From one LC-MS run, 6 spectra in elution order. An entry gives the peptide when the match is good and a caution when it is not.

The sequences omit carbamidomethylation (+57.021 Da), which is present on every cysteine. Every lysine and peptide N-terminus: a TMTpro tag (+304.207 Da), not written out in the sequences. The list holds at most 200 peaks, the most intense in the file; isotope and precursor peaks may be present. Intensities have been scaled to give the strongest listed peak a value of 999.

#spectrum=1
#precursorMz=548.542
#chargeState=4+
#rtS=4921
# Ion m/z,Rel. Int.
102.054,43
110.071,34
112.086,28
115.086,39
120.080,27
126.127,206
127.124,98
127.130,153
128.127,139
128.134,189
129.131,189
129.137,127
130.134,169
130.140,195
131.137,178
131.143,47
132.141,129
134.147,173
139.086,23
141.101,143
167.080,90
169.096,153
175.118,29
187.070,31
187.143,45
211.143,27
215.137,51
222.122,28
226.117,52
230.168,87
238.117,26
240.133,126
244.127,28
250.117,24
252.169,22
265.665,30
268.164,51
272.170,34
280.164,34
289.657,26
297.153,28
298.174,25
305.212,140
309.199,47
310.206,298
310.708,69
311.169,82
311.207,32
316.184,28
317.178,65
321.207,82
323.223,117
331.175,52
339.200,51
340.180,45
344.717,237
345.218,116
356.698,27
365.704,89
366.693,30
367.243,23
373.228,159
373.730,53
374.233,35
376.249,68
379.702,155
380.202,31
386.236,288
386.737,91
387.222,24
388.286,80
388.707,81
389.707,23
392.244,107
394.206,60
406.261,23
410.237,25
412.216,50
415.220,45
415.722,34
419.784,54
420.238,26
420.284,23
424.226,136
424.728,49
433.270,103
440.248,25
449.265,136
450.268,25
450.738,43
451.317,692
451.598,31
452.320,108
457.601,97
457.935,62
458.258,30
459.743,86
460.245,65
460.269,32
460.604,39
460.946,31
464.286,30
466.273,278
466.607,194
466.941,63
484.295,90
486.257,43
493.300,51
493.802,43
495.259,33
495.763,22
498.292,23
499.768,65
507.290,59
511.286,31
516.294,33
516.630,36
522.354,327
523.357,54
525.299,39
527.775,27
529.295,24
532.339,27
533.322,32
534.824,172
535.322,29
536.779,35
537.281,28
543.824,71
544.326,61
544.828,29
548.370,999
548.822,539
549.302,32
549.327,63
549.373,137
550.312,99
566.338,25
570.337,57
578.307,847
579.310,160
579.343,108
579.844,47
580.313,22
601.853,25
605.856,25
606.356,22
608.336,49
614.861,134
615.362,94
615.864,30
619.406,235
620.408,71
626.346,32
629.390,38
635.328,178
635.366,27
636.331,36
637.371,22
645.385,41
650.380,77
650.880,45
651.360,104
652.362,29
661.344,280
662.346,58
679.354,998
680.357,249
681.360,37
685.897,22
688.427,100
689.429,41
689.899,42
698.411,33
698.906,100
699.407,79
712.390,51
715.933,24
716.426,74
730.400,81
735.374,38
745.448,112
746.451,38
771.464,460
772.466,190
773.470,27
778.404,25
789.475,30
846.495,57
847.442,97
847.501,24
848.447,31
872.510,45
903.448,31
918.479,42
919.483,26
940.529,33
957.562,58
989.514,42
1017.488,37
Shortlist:
  SGETPAAATLTTS(+79.97)PAK 95%
Theoretical neutral mass: 2190.1430 Da | Residues the ladder does not order: P5-A6, T9-S13
Marked peaks: b4+ = 679.354 | b3+ = 578.307 | y1+ = 451.317 | y2+ = 522.354 | y3++ = 310.206 | b4-H2O+ = 661.344 | b4+ M+1 = 680.357 | y4-H3PO4++ = 344.717 | y3+ = 619.406 | tag reporter = 126.127 | tag reporter = 130.140 | tag reporter = 128.134 | tag reporter = 129.131 | tag reporter = 131.137 | tag reporter = 134.147 | tag reporter = 130.134 | b3+ M+1 = 579.310 | int(PA) = 169.096 | tag reporter = 127.130 | int(PA-CO) = 141.101 | tag ion = 305.212 | tag reporter = 128.127 | b2+ = 449.265 | tag reporter = 132.141 | tag reporter = 129.137 | int(PAA) = 240.133 | y4-H3PO4++ M+1 = 345.218 | y1+ M+1 = 452.320 | b1+ = 392.244 | a4+ = 651.360 | y4-H3PO4+ = 688.427 | a3+ = 550.312 | tag reporter = 127.124 | b6+ = 847.442 | int(PAAA) = 311.169 | y3+ M+1 = 620.408 | y3++ M+1 = 310.708 | b4-H2O+ M+1 = 662.346 | y2+ M+1 = 523.357 | int(AAT-H2O) = 226.117 | int(TL) = 215.137 | int(PAAAT) = 412.216 | tag reporter = 131.143 | int(TL-CO) = 187.143 | imm. E = 102.054 | b8+ = 989.514 | b7+ = 918.479 | y4-H3PO4+ M+1 = 689.429 | int(PAAATL) = 525.299 | b4+ M+2 = 681.360 | y3++ M+2 = 311.207 | int(GE) = 187.070 | b6+ M+1 = 848.447 | y5-H3PO4+ = 789.475 | a4+ M+1 = 652.362 | int(TLT) = 316.184 | int(AAT) = 244.127 | b7+ M+1 = 919.483 | b2+ M+1 = 450.268 | int(TLT-H2O) = 298.174 | int(ATLT) = 387.222 | b3+ M+2 = 580.313

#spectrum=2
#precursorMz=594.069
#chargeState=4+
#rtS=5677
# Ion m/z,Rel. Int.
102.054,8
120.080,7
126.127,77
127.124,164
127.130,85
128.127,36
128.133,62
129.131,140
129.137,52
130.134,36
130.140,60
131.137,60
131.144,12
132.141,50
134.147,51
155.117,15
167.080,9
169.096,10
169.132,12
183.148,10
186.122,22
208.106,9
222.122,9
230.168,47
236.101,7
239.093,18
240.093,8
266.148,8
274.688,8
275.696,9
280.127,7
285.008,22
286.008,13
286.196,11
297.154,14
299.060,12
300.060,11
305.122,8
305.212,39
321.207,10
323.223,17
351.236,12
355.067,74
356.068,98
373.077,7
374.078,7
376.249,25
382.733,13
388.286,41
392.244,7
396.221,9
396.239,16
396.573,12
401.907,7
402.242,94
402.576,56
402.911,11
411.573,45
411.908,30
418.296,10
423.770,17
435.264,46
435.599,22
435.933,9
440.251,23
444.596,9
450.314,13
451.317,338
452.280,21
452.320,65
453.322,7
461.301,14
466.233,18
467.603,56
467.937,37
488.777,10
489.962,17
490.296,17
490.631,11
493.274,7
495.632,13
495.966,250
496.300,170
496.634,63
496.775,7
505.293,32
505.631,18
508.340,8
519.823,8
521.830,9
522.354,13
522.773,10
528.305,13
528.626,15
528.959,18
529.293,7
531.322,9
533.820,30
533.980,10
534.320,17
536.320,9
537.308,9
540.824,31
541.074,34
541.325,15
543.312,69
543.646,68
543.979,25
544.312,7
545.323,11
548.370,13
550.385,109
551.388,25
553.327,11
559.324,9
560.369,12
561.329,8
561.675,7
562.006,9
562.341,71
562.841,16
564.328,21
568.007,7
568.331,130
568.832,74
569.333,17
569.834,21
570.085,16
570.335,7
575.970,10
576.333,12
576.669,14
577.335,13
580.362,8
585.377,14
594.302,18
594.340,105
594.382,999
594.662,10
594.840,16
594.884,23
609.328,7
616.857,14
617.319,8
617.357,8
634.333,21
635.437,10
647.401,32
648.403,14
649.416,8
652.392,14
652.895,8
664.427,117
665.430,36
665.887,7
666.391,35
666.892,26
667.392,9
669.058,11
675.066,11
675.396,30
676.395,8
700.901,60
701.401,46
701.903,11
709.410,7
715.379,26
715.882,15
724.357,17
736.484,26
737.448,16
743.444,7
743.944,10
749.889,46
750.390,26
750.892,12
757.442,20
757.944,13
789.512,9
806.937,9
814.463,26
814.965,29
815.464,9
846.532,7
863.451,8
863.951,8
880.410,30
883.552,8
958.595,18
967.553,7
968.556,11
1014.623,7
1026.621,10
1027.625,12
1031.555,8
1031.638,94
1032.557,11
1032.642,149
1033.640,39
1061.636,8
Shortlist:
  AEEKS(+79.97)PVS(+79.97)INVK 99%
Theoretical neutral mass: 2372.2575 Da | Residues the ladder does not order: P6-V7, S8-I9
Marked peaks: y1+ = 451.317 | tag reporter = 127.124 | tag reporter = 129.131 | b5-H3PO4++ = 568.331 | y3+ = 664.427 | y2+ = 550.385 | tag reporter = 127.130 | tag reporter = 126.127 | b5-H3PO4++ M+1 = 568.832 | y1+ M+1 = 452.320 | tag reporter = 128.133 | tag reporter = 130.140 | tag reporter = 131.137 | tag reporter = 129.137 | tag reporter = 134.147 | tag reporter = 132.141 | b8-H3PO4++ = 749.889 | tag ion = 305.212 | tag reporter = 128.127 | y3+ M+1 = 665.430 | tag reporter = 130.134 | b7-H3PO4++ = 666.391 | b2+ = 505.293 | y3-NH3+ = 647.401 | b4++ = 533.820 | b7-H3PO4++ M+1 = 666.892 | b8-H3PO4++ M+1 = 750.390 | b7++ = 715.379 | b1+ = 376.249 | y2+ M+1 = 551.388 | b3+ = 634.333 | b5-H3PO4++ M+3 = 569.834 | b4++ M+1 = 534.320 | b5-H3PO4++ M+2 = 569.333 | y5-H3PO4++ = 423.770 | b7++ M+1 = 715.882 | b6-H3PO4++ = 616.857 | y3-NH3+ M+1 = 648.403 | b8-H3PO4++ M+2 = 750.892 | tag reporter = 131.144 | y7-H3PO4++ = 521.830 | b7-H3PO4++ M+2 = 667.392 | y2++ = 275.696 | b10-H3PO4++ M+1 = 863.951 | b5++ = 617.319 | b6-H3PO4++ M+1 = 617.357 | b10-H3PO4++ = 863.451 | imm. E = 102.054 | y5-H3PO4+ = 846.532 | y1+ M+2 = 453.322

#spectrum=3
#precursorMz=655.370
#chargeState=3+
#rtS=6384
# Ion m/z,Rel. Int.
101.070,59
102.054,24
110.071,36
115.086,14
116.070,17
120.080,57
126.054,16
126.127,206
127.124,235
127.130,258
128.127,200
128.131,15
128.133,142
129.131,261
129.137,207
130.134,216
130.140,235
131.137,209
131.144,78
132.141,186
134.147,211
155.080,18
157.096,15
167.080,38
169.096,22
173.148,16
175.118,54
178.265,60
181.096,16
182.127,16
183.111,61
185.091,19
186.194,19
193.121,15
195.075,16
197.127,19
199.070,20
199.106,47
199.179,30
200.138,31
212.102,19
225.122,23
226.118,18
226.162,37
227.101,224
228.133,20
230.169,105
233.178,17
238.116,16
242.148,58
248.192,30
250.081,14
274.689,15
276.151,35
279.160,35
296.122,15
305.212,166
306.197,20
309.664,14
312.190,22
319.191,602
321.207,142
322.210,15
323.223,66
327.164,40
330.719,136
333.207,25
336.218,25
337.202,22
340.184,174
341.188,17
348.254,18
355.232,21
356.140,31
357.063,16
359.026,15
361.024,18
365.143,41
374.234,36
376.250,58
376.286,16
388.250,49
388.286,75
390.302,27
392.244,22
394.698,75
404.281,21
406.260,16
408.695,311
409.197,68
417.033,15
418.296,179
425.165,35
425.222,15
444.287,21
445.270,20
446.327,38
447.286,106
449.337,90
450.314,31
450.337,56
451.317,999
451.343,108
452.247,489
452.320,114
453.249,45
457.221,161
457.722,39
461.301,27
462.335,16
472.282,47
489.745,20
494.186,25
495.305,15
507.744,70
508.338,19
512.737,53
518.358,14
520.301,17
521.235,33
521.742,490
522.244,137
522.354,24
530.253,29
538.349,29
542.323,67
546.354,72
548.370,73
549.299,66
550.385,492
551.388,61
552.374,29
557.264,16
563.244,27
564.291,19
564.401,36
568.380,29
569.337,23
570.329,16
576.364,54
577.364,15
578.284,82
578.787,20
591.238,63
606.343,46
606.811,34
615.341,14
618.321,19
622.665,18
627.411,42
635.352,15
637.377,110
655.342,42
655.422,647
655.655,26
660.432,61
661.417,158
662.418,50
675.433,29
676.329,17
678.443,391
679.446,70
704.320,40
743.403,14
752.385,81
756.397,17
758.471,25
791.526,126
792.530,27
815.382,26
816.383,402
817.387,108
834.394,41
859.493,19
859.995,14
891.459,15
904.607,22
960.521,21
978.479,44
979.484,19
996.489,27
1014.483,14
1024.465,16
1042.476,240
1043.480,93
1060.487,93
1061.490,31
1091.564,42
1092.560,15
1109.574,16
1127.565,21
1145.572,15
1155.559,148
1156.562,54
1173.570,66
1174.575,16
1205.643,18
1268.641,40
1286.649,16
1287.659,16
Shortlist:
  M(+15.99)PS(-18.01)SEPELIQVK 45%
  M(+15.99)PSS(-18.01)EPELIQVK 45%
The peaks do not settle the modification site.
Marked peaks for the leading candidate: y1+ = 451.317 | y2+ = 550.385 | b1+ = 452.247 | b5-H2O+ = 816.383 | y3+ = 678.443 | tag reporter = 129.131 | tag reporter = 127.130 | b7-H2O+ = 1042.476 | tag reporter = 130.140 | tag reporter = 127.124 | tag reporter = 130.134 | tag reporter = 134.147 | tag reporter = 131.137 | tag reporter = 129.137 | tag reporter = 126.127 | tag reporter = 128.127 | tag reporter = 132.141 | int(PEL) = 340.184 | tag ion = 305.212 | y3-NH3+ = 661.417 | b8-H2O+ = 1155.559 | tag reporter = 128.133 | y4+ = 791.526 | y1+ M+1 = 452.320 | b5-H2O+ M+1 = 817.387 | b7+ = 1060.487 | b7-H2O+ M+1 = 1043.480 | tag reporter = 131.144 | y3+ M+1 = 679.446 | b2+ = 549.299 | b8+ = 1173.570 | y3-H2O+ = 660.432 | y2+ M+1 = 551.388 | imm. Q = 101.070 | b8-H2O+ M+1 = 1156.562 | y3-NH3+ M+1 = 662.418 | b1+ M+1 = 453.249 | b5+ = 834.394 | b9-H2O+ = 1268.641 | y1++ = 226.162 | int(EPE) = 356.140 | b7+ M+1 = 1061.490 | y4+ M+1 = 792.530 | b7-CH4SO+ = 996.489 | imm. E = 102.054 | y5+ = 904.607 | int(LIQ) = 355.232 | b3+ = 618.321 | int(PEL) M+1 = 341.188 | b8-CH4SO+ = 1109.574 | b9+ = 1286.649 | b9+ M+1 = 1287.659 | b8+ M+1 = 1174.575 | a8+ = 1145.572 | tag reporter = 128.131

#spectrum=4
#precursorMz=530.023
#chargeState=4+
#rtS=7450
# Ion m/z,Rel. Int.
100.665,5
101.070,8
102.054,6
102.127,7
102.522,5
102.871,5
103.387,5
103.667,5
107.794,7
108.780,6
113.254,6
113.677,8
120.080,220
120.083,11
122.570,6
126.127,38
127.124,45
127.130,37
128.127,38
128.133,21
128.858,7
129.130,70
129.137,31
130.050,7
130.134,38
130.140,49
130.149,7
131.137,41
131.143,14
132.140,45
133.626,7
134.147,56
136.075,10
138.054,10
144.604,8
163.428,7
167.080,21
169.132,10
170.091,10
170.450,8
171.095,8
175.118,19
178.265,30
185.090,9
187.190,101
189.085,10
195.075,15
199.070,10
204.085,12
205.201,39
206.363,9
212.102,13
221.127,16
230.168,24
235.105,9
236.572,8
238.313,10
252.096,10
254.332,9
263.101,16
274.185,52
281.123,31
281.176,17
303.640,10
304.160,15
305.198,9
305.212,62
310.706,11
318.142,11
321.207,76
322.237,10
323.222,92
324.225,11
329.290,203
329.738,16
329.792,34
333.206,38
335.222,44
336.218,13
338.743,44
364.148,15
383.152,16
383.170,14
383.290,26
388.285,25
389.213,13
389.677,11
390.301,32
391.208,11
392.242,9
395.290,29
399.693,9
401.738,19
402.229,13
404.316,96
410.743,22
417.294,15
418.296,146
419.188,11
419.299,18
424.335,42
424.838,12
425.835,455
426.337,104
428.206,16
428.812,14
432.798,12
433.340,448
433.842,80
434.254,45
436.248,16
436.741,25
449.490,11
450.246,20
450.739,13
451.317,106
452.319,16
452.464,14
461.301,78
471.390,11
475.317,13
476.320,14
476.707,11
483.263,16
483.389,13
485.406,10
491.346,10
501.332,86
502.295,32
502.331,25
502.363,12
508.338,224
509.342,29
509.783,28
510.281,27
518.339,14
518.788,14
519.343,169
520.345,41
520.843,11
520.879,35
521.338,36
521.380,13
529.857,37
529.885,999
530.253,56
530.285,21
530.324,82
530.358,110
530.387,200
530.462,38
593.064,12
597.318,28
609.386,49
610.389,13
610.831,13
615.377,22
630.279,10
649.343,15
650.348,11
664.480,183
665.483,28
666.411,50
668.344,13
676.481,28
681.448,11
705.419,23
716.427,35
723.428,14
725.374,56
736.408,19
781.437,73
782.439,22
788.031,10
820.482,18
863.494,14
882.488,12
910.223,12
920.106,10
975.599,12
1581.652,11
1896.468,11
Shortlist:
  LTFDTTFS(+79.97)PNTGK 60%
  LTFDTT(+79.97)FSPNTGK 35%
The peaks do not settle the modification site.
Marked peaks for the leading candidate: y2+ = 508.338 | imm. F = 120.080 | b2+ = 519.343 | b1+ = 418.296 | y1+ = 451.317 | b2-H2O+ = 501.332 | b4+ = 781.437 | tag reporter = 129.130 | tag ion = 305.212 | tag reporter = 134.147 | b3+ = 666.411 | tag reporter = 130.140 | y3+ = 609.386 | tag reporter = 132.140 | tag reporter = 127.124 | b2+ M+1 = 520.345 | tag reporter = 131.137 | tag reporter = 130.134 | tag reporter = 128.127 | tag reporter = 126.127 | tag reporter = 127.130 | a1+ = 390.301 | tag reporter = 129.137 | y2+ M+1 = 509.342 | b2-H2O+ M+1 = 502.331 | y4-H2O+ = 705.419 | y5++ = 410.743 | b4+ M+1 = 782.439 | tag reporter = 128.133 | y5-H2O++ = 401.738 | b1+ M+1 = 419.299 | y5+ = 820.482 | y1+ M+1 = 452.319 | int(TFD) = 364.148 | tag reporter = 131.143 | y7-H3PO4++ = 518.788 | y4+ = 723.428 | y5-NH3++ = 402.229 | y3+ M+1 = 610.389 | b5+ = 882.488 | a2+ = 491.346 | y3++ = 305.198

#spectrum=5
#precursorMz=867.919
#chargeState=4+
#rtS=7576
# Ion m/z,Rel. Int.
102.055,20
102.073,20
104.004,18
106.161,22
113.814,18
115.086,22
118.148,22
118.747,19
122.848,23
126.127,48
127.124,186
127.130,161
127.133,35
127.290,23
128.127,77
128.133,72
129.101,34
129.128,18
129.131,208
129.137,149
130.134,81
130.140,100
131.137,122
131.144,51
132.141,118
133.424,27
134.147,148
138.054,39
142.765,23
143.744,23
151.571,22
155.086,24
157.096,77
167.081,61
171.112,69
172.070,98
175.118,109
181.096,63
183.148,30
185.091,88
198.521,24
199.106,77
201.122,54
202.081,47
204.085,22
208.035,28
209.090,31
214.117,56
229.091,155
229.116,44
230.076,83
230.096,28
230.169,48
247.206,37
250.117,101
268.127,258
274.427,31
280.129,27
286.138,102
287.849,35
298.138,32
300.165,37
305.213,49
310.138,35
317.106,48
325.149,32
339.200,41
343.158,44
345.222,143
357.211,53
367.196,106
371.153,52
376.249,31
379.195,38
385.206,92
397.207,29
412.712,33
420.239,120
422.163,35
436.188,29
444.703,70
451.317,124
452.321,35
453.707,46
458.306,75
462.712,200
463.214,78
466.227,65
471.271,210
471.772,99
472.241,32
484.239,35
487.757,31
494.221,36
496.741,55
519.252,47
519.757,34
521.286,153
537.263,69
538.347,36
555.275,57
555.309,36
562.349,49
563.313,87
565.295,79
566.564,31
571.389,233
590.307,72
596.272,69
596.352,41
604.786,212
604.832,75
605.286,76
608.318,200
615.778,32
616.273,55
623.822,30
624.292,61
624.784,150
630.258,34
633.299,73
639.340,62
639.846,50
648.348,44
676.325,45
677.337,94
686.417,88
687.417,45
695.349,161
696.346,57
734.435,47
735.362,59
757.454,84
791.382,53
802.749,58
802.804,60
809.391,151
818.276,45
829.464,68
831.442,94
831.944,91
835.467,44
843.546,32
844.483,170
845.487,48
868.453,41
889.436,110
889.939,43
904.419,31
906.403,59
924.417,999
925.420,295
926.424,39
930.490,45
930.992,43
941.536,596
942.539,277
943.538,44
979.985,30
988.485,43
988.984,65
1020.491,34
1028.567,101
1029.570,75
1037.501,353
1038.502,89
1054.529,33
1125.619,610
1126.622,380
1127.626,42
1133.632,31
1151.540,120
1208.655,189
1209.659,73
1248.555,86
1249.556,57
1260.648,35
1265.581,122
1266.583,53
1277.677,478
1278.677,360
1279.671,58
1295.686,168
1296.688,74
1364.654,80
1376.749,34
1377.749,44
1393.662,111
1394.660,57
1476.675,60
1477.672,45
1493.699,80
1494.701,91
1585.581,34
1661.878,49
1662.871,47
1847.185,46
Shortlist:
  DTSSNDINGGVEPTPSTVST(+79.97)PSPSADLLGLR 98%
Theoretical neutral mass: 3467.6630 Da | Residues the ladder does not order: P13-T14, P15-V18, S19-T20, G29-L30
Marked peaks: b6+ = 924.417 | y11+ = 1125.619 | y9+ = 941.536 | y11+ M+1 = 1126.622 | b7+ = 1037.501 | b6+ M+1 = 925.420 | y9+ M+1 = 942.539 | int(GVE-H2O) = 268.127 | y5+ = 571.389 | y9++ = 471.271 | tag reporter = 129.131 | b3+ = 608.318 | y12-H3PO4+ = 1208.655 | tag reporter = 127.124 | y8+ = 844.483 | y13-H3PO4+ = 1295.686 | tag reporter = 127.130 | b4+ = 695.349 | int(NGG) = 229.091 | b2+ = 521.286 | b5+ = 809.391 | tag reporter = 129.137 | tag reporter = 134.147 | y3+ = 345.222 | tag reporter = 131.137 | b10+ = 1265.581 | b8+ = 1151.540 | b1+ = 420.239 | tag reporter = 132.141 | y13+ = 1393.662 | y17++ = 889.436 | y1+ = 175.118 | int(GVE) = 286.138 | y10+ = 1028.567 | tag reporter = 130.140 | y9++ M+1 = 471.772 | int(NG) = 172.070 | b4-H2O+ = 677.337 | int(PSTV) = 385.206 | b12+ M+1 = 1494.701 | b7+ M+1 = 1038.502 | int(PS) = 185.091 | y6+ = 686.417 | y11++ = 563.313 | b10-NH3+ = 1248.555 | y7+ = 757.454 | int(ND) = 230.076 | tag reporter = 130.134 | b12+ = 1493.699 | b11+ = 1364.654 | int(PT) = 199.106 | tag reporter = 128.127 | int(GV) = 157.096 | y10+ M+1 = 1029.570 | y12-H3PO4++ = 604.832 | y4+ = 458.306 | y13-H3PO4+ M+1 = 1296.688 | y12-H3PO4+ M+1 = 1209.659 | b3-H2O+ = 590.307 | tag reporter = 128.133 | int(LG) = 171.112 | y19++ M+1 = 988.984 | int(PT-H2O) = 181.096 | int(PS-H2O) = 167.081 | b12-NH3+ = 1476.675 | b6-H2O+ = 906.403 | b10-NH3+ M+1 = 1249.556 | y13+ M+1 = 1394.660 | b4+ M+1 = 696.346 | int(GGV) = 214.117 | int(TV) = 201.122 | b5-H2O+ = 791.382 | b10+ M+1 = 1266.583 | int(PSAD) = 371.153 | tag reporter = 131.144 | tag ion = 305.213 | int(SND) = 317.106 | y8+ M+1 = 845.487 | tag reporter = 126.127 | int(SN) = 202.081 | b12-NH3+ M+1 = 1477.672 | y6+ M+1 = 687.417 | y13-H3PO4++ = 648.348 | int(DI) = 229.116 | int(NDI) = 343.158 | y9+ M+2 = 943.538 | y17++ M+1 = 889.939 | y19++ = 988.485 | y11+ M+2 = 1127.626 | b6+ M+2 = 926.424 | int(PTPST) = 484.239 | tag reporter = 127.133 | int(GV-CO) = 129.101 | int(NGG) M+1 = 230.096 | imm. E = 102.055 | tag reporter = 129.128

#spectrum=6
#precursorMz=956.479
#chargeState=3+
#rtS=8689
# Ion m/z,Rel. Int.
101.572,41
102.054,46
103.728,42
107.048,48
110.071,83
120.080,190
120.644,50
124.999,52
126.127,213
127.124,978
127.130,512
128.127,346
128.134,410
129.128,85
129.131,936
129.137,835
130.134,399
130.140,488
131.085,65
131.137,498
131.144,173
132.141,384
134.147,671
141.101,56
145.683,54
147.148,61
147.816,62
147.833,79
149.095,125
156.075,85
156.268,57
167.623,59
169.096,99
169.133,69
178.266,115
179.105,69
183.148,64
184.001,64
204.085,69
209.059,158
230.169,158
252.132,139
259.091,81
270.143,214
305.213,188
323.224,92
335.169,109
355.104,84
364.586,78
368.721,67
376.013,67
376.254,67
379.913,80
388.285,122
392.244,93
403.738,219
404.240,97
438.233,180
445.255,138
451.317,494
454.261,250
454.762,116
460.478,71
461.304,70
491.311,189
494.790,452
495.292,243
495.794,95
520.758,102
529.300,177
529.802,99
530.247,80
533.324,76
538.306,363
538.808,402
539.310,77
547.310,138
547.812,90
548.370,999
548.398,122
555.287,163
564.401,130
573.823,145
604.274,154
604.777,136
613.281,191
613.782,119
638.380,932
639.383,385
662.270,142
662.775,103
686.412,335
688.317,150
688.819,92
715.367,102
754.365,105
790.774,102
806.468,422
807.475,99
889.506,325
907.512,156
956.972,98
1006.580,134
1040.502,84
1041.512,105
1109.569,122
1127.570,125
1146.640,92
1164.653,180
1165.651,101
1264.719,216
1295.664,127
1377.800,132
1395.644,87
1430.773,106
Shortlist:
  SVFPATVSAVLPAPS(+79.97)PCSS(+79.97)PK 75%
  SVFPATVSAVLPAPSPCS(+79.97)S(+79.97)PK 20%
The peaks do not settle the modification site.
Marked peaks for the leading candidate: y2+ = 548.370 | tag reporter = 127.124 | tag reporter = 129.131 | b3+ = 638.380 | tag reporter = 129.137 | tag reporter = 134.147 | tag reporter = 127.130 | tag reporter = 131.137 | y1+ = 451.317 | tag reporter = 130.140 | b5+ = 806.468 | tag reporter = 128.134 | tag reporter = 130.134 | b3+ M+1 = 639.383 | tag reporter = 132.141 | tag reporter = 128.127 | b6-H2O+ = 889.506 | int(PAT) = 270.143 | tag reporter = 126.127 | y8-H3PO4++ = 613.281 | imm. F = 120.080 | b2+ = 491.311 | tag ion = 305.213 | b9+ = 1164.653 | tag reporter = 131.144 | b6+ = 907.512 | y8++ = 662.270 | int(PAT-H2O) = 252.132 | b7+ = 1006.580 | y8-H3PO4++ M+1 = 613.782 | y8++ M+1 = 662.775 | y3+ = 715.367 | b9+ M+1 = 1165.651 | b5+ M+1 = 807.475 | b1+ = 392.244 | b9-H2O+ = 1146.640 | tag reporter = 129.128 | y6++ = 530.247

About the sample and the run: Protease: trypsin. Fragmentation: HCD.